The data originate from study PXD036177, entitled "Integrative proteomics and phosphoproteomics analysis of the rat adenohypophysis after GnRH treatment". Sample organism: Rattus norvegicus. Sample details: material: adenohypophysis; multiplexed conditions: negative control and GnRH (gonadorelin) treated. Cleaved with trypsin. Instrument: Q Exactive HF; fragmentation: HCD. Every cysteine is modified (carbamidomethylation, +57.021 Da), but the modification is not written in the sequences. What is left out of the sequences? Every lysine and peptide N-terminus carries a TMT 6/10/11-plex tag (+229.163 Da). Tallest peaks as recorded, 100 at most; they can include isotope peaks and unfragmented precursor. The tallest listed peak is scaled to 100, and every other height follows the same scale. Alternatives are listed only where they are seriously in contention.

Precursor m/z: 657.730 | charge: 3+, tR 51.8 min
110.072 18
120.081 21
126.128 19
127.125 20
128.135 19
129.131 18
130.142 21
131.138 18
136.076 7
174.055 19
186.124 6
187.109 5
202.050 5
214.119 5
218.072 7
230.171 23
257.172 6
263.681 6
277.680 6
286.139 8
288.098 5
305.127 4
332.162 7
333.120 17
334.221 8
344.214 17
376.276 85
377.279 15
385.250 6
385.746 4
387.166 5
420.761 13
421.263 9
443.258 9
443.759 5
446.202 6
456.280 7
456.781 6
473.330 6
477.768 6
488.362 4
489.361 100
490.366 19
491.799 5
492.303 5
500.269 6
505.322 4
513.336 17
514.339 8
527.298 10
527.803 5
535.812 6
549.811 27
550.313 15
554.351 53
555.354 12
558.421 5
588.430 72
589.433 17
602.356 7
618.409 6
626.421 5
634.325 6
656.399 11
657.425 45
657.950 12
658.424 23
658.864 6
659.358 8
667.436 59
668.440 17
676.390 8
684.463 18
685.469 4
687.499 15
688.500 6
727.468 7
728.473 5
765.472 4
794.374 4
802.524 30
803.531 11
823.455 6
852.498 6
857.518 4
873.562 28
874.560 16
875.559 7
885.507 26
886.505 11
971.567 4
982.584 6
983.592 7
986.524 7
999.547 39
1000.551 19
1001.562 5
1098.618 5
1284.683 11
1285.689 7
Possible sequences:
  NPILW[+31.9898]NVADVVIK - fairly high
PTMs: dioxidation on W5 | Monoisotopic mass: 1970.1606 Da | Share of listed intensity explained: 63% | Backbone bonds with an ion: 11 of 12 | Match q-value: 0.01 | Protein match: Dolichyl-diphosphooligosaccharide--protein glycosyltransferase subunit 2 (Rpn2, P25235) | Position in protein: 492-504 | Species: Rattus norvegicus
Annotation: 376.276 y1+, 489.361 y2+, 588.430 y3+, 687.499 y4+, 802.524 y5+, 873.562 y6+, 344.214 b1+, 554.351 b3+, 667.436 b4+, 885.507 b5+, 999.547 b6+, 1098.618 b7+, 1284.683 b9+, 186.124 internal-NV-CO, 214.119 internal-NV, 286.139 internal-VAD, 305.127 internal-W[+31.9898]N-CO, 332.162 internal-LW[+31.9898], 333.120 internal-W[+31.9898]N, 446.202 internal-LW[+31.9898]N, 230.171 intact tag, 126.128 reporter ion, 127.125 reporter ion, 128.135 reporter ion, 129.131 reporter ion, 130.142 reporter ion, 131.138 reporter ion, 377.279 y1+ M+1, 490.366 y2+ M+1, 555.354 b3+ M+1, 589.433 y3+ M+1, 668.440 b4+ M+1, 688.500 y4+ M+1, 803.531 y5+ M+1, 874.560 y6+ M+1, 875.559 y6+ M+2, 886.505 b5+ M+1, 1000.551 b6+ M+1, 1001.562 b6+ M+2, 1285.689 b9+ M+1